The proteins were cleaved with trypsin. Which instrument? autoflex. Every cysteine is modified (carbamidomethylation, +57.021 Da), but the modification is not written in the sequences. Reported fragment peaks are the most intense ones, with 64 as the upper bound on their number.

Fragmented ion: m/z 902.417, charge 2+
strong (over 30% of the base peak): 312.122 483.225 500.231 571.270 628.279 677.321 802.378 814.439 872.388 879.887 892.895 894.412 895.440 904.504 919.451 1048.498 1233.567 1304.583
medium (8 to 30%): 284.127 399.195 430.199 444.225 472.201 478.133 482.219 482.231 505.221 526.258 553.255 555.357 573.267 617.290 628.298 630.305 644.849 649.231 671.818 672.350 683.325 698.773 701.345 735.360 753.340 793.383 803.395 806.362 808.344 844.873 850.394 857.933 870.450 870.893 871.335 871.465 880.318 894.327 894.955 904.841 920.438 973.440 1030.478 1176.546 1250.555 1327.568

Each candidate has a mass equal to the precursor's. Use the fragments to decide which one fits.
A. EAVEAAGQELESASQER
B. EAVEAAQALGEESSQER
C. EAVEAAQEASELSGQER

A - EAVEAAGQELESASQER. Matched b and y ions: 12 for A, 7 for B and 7 for C.

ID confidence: 99%
Peak identities:
m/z 482.219: b_5-H2O+
m/z 500.231: b_5+
m/z 553.255: b_6-H2O+
m/z 571.270: b_6+
m/z 573.267: y_5-NH3+
m/z 617.290: y_11++
m/z 628.298: b_7+
m/z 677.321: y_6+
m/z 793.383: y_15-H2O++
m/z 802.378: y_15++
m/z 806.362: y_7+
m/z 919.451: y_8+
m/z 1030.478: y_9-H2O+
m/z 1048.498: y_9+
m/z 1176.546: y_10+
m/z 1233.567: y_11+
m/z 1304.583: y_12+